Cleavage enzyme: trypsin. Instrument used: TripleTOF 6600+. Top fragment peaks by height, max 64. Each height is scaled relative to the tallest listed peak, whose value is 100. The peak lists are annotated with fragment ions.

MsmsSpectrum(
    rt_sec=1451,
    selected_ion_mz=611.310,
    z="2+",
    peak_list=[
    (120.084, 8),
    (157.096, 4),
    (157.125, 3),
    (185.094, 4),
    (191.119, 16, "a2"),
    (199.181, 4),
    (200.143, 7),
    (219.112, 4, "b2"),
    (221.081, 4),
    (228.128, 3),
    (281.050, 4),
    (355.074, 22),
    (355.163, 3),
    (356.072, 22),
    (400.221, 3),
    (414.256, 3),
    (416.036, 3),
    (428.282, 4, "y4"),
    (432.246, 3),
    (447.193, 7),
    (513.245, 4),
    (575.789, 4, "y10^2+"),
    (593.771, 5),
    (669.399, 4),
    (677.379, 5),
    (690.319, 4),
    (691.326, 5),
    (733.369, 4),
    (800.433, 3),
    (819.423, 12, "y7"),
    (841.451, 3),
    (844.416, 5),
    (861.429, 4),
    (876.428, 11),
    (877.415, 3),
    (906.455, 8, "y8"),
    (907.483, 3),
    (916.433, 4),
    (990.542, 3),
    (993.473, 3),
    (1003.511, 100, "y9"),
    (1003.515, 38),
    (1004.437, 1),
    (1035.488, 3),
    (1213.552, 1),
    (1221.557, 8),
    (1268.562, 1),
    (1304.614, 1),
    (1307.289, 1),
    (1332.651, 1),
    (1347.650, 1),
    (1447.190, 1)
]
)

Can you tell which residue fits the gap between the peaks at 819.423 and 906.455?
Subtraction gives 87.032, which matches the residue mass of serine (S) (87.032).

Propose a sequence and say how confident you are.
AFPSFDEPALK - 99%

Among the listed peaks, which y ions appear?
y4, y7, y8, y9 and y10.

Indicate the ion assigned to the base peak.
Ion y9 is the peak at m/z 1003.511: the last 9 residues (PSFDEPALK), charge 1+.

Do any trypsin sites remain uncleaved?
Zero.